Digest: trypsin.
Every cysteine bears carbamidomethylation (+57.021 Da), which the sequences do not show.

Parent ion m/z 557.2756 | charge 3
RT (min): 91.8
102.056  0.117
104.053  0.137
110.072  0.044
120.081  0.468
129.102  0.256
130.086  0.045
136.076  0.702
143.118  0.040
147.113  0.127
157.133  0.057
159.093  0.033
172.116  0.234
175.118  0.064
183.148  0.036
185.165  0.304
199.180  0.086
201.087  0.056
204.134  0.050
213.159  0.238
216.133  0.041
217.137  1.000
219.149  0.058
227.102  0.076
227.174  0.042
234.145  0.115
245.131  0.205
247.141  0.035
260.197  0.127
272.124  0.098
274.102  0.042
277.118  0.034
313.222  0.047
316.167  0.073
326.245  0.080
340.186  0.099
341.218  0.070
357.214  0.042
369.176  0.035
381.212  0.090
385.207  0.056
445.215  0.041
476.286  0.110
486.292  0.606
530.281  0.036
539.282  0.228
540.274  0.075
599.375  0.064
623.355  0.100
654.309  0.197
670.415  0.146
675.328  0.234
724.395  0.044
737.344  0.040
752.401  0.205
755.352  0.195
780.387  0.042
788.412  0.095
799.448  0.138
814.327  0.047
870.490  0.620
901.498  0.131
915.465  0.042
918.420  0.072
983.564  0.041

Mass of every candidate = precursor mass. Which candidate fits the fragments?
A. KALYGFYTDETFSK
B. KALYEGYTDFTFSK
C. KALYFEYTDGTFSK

C
b and y ions matched to peaks: 5 for A, 5 for B and 12 for C.

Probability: 99%
Marked peaks: 102.056 (Imm-E), 120.081 (Imm-F), 129.102 (y(1)-H2O), 130.086 (y(1)-NH3), 136.076 (Imm-Y), 147.113 (y(1)), 216.133 (y(2)-H2O), 234.145 (y(2)), 274.102 (internal-TDG), 313.222 (b(3)), 369.176 (y(7)-H2O^2+), 381.212 (y(3)), 476.286 (b(4)), 539.282 (y(5)), 623.355 (b(5)), 654.309 (y(6)), 737.344 (y(7)-H2O), 752.401 (b(6)), 755.352 (y(7)), 915.465 (b(7)), 918.420 (y(8))
Further peaks fit a co-eluting peptide: MIAEAIPELK (2+), giving 245.131 (b(2)), 260.197 (y(2)), 316.167 (b(3)), 486.292 (y(4)), 599.375 (y(5)), 670.415 (y(6)), 870.490 (y(8))